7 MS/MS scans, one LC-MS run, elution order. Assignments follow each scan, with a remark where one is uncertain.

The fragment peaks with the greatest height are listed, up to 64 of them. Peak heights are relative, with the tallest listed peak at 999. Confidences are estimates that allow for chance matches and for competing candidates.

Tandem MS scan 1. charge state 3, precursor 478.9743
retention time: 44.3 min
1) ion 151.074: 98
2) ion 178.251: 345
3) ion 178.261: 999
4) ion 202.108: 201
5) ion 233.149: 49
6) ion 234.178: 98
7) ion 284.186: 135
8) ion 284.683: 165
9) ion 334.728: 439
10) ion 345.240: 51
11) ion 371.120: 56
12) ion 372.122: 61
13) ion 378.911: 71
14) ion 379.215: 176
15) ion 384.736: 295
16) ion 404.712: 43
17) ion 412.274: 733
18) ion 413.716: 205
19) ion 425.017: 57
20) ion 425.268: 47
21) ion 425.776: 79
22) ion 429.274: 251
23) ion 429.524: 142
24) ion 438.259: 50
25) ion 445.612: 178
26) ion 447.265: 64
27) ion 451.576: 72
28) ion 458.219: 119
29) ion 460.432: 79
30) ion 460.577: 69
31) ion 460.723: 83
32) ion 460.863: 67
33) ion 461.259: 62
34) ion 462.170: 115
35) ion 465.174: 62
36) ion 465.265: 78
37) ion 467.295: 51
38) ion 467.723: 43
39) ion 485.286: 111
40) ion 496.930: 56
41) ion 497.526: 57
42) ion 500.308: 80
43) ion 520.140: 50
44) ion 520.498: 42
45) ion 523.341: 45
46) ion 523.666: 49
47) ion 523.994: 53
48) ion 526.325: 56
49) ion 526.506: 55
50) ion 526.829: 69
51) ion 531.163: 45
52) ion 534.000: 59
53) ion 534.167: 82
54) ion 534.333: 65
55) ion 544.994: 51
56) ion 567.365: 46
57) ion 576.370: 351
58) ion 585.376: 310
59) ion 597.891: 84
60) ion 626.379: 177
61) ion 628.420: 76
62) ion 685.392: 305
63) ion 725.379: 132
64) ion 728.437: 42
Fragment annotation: -
Proposed sequence: none found

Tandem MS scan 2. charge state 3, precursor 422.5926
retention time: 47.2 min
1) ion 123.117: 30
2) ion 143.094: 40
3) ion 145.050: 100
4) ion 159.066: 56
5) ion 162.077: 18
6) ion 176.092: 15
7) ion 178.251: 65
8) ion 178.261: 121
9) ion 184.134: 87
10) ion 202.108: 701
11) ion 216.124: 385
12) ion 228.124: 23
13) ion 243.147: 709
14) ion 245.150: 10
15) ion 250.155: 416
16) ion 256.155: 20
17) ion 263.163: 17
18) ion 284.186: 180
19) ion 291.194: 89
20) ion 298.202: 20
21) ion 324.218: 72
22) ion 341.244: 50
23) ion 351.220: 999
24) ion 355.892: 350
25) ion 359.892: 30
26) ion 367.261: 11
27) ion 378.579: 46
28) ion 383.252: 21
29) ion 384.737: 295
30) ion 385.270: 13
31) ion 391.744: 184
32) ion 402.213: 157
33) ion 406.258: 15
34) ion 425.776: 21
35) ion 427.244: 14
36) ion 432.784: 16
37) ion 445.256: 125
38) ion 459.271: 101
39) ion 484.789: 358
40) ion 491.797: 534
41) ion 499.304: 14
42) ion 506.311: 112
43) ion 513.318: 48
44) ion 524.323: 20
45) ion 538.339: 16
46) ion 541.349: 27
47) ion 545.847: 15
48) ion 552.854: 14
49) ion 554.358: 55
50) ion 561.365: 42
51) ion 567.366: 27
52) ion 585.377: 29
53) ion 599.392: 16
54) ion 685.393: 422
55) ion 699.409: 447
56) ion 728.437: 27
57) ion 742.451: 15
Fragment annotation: -
Proposed sequence: no peptide assigned

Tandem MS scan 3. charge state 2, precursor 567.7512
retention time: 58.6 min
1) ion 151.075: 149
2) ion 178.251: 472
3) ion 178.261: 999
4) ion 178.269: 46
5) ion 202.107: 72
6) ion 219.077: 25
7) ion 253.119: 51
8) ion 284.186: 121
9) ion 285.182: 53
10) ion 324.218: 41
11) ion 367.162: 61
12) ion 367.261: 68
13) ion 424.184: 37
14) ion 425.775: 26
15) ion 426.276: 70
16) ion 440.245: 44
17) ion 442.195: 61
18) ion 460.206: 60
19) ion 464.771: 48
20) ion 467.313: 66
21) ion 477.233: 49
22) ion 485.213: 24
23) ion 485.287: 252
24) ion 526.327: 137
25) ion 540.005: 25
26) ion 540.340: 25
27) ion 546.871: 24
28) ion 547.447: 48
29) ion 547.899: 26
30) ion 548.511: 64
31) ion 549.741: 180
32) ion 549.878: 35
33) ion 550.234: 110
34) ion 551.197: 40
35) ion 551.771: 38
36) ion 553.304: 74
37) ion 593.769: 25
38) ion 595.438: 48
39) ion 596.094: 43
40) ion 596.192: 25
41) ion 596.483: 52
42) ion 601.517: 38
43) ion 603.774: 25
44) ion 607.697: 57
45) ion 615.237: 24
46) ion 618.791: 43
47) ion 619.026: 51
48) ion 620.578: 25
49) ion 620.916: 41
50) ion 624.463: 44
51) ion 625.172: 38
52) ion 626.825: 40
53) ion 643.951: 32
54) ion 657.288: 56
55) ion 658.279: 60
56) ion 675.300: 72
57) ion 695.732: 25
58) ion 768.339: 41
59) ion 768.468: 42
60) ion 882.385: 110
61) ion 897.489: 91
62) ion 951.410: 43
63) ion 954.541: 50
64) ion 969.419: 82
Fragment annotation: 882.385: b8, 969.419: b9, 367.162: y3, 253.119: y2, 951.410: b9-18, 768.339: b7, 219.077: b2
Proposed sequence: M(ox)ASVCFINSF
P(correct): 0.45

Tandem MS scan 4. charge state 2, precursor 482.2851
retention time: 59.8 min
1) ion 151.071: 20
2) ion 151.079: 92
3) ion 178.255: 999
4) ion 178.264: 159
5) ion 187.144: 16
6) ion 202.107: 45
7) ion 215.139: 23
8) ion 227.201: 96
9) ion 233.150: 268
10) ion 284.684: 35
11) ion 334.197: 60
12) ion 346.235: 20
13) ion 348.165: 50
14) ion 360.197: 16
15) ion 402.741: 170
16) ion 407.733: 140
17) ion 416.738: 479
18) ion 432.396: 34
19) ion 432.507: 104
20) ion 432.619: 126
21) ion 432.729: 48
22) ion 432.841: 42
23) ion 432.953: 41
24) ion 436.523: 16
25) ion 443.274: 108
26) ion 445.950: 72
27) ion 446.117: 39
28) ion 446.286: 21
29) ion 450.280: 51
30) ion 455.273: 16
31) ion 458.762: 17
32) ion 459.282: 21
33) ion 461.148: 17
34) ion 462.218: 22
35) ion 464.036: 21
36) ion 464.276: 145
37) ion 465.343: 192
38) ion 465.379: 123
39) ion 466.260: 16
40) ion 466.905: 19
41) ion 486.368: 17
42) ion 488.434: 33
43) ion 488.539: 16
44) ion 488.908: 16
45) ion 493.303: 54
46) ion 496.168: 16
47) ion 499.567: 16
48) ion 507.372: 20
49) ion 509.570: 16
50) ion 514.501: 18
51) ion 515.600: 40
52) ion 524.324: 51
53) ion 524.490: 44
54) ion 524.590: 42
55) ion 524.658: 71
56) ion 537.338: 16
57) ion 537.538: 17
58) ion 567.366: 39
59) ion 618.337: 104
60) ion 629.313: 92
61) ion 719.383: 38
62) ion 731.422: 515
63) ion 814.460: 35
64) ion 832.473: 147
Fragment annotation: 731.422: b7, 416.738: b8^2, 233.150: y2, 832.473: b8, 407.733: b8-18^2, 618.337: b6, 493.303: y4, 814.460: b8-18, 215.139: y2-18, 346.235: y3
Proposed sequence: GRTGVFITL
P(correct): 0.85
Modified residues: none | Elemental formula: C44H74N12O12 | Monoisotopic mass: 962.5549 Da | Order taken from the database: G1-V5

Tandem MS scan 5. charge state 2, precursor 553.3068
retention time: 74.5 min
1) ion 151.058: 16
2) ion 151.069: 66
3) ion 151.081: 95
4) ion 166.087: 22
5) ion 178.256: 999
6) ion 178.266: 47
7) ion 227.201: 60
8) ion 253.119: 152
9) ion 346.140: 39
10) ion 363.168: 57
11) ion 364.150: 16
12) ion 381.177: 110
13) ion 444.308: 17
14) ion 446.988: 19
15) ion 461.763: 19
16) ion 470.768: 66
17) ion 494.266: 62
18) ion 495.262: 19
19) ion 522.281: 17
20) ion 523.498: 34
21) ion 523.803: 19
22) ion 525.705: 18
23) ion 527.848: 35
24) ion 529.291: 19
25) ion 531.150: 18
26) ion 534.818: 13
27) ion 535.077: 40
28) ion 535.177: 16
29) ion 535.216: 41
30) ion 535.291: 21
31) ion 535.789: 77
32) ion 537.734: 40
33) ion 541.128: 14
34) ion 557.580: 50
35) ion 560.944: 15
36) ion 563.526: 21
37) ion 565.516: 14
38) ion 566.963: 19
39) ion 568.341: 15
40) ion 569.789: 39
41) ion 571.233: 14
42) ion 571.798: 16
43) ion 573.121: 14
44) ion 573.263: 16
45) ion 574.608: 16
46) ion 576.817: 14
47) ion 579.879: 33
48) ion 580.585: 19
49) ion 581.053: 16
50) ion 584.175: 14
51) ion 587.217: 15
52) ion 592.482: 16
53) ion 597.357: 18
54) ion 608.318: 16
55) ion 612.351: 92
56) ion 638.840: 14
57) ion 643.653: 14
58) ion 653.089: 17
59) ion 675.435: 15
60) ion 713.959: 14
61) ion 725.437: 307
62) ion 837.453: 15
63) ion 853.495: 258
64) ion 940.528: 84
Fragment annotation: 725.437: b6, 853.495: b7, 253.119: y2, 381.177: y3, 612.351: b5, 940.528: b8, 470.768: b8^2, 494.266: y4, 363.168: y3-18, 166.087: y1, 461.763: b8-18^2, 364.150: y3-17, 837.453: y7-18
Proposed sequence: IHFTLIQSF
P(correct): 0.90
Modified residues: none | Elemental formula: C54H80N12O13 | Monoisotopic mass: 1104.5968 Da | Taxon: Homo sapiens | Order taken from the database: I1-L5

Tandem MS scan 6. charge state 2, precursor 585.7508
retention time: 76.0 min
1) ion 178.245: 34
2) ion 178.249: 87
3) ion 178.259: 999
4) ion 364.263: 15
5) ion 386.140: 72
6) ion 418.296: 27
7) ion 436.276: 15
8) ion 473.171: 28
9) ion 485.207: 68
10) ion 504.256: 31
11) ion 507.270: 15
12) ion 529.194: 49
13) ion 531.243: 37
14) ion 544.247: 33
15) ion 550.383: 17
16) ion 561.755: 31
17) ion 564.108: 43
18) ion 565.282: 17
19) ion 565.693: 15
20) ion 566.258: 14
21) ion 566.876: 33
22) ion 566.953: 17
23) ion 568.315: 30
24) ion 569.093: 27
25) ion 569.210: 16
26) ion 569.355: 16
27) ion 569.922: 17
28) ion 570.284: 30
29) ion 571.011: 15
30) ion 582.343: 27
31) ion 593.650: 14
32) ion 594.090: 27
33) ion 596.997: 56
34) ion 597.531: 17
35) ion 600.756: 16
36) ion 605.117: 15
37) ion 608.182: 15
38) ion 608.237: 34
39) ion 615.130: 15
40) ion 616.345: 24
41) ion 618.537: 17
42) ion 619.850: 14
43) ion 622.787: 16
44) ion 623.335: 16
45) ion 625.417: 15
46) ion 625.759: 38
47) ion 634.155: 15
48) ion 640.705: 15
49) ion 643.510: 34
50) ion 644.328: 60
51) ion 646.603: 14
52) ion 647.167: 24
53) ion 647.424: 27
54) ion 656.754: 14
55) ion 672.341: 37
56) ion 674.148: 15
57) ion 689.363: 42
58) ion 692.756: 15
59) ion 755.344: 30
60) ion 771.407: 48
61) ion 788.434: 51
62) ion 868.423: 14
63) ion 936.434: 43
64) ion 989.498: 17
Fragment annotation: -
Proposed sequence: unassigned

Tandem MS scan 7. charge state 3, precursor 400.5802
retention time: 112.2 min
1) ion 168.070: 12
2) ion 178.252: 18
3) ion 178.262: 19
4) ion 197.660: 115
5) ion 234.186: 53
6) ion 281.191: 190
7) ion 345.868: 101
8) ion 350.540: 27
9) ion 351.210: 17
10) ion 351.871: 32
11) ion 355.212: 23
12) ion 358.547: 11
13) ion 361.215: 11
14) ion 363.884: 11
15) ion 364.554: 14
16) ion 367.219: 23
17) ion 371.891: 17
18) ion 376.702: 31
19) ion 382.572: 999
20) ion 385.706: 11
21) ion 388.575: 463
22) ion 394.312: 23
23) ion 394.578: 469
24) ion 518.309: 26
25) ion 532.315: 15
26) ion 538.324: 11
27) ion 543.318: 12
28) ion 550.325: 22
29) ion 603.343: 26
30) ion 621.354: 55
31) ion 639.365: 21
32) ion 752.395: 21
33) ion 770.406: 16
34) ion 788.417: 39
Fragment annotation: -
Proposed sequence: no reliable match

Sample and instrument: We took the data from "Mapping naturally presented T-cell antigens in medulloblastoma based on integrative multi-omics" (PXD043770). The biological material was derived from Homo sapiens. Tissue lysed in CHAPS buffer; HLA-I (W6/32) and HLA-II (Tü39/L243) immunoaffinity purification, TFA elution, ultrafiltration; some ZipTip C18 desalted, others direct injection; label-free DDA on Orbitrap Fusion Lumos. Experimental condition: material: brain tumor tissue; clinical group: medulloblastoma; extract: HLA class I immunoprecipitation (W6/32). Measurement was carried out with no protease digestion. These are CID spectra acquired on Orbitrap Fusion Lumos.